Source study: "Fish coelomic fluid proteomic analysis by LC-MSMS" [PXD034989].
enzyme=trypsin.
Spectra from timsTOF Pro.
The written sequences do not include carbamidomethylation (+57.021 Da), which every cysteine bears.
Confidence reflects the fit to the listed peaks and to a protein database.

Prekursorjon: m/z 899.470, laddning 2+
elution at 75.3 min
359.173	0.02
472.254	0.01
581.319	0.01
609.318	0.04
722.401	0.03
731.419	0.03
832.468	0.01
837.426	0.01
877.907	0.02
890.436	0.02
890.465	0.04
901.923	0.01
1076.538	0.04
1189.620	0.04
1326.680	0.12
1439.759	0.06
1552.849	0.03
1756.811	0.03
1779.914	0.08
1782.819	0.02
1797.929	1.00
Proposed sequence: NMLLHLDETPAQFIR
How sure: 99%
Not ruled out: none in contention
Formula: C80H128N22O23S
Calculated mass: 1796.9243 Da
Share of listed intensity explained: 89%
Bonds covered: 8 of 14
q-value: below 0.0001
Precursor neutral mass: 1796.925 Da
Residues whose order the peaks leave open: N1-M2, P10-R15
Marked peaks: y6 = 731.419, y7 = 832.468, y9 = 1076.538, y10 = 1189.620, y11 = 1326.680, y12 = 1439.759, y13 = 1552.849, b3 = 359.173, b4 = 472.254, b5 = 609.318, b6 = 722.401, b7 = 837.426, a5 = 581.319, prec-18(2+) = 890.465, prec = 1797.929